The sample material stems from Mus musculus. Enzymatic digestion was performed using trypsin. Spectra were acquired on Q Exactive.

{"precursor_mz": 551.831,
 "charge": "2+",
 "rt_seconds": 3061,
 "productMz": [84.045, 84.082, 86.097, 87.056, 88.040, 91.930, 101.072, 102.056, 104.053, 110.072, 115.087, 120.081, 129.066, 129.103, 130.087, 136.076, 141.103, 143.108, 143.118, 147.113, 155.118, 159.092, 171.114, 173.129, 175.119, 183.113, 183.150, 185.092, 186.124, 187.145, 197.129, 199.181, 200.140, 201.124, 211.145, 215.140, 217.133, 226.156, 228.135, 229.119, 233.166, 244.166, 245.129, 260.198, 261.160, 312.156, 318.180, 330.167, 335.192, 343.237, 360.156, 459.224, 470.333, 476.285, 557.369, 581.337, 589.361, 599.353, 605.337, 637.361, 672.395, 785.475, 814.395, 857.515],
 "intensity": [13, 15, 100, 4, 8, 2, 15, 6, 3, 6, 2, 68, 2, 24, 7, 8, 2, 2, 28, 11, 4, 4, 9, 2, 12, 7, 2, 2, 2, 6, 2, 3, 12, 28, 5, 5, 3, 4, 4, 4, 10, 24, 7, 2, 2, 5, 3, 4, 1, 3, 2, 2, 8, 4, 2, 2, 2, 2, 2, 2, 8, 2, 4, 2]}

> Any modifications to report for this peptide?
Negative.

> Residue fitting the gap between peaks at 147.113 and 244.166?
The interval measures 97.053 and matches proline (P), residue mass 97.053.

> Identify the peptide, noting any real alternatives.
GIFLDTIVPK (prob. 0.99)

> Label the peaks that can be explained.
Imm-L/I	86.097
Imm-F	120.081
a2	143.118
int(LD-CO)	201.124
y2	244.166
y1-H2O	129.103
Imm-K-NH3	84.082
y1	147.113
int(IF-CO)	233.166
b2	171.114
Imm-D	88.040
y6	672.395
y1-NH3	130.087
int(TI-CO)	187.145
int(LDT-H2O)	312.156
int(TI)	215.140
int(LDT)	330.167
y2-H2O	226.156
int(LD)	229.119
y3	343.237
b3	318.180
int(IF)	261.160
y5	557.369
y7	785.475
int(VP)	197.129

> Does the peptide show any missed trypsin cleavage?
Missed cleavages: none.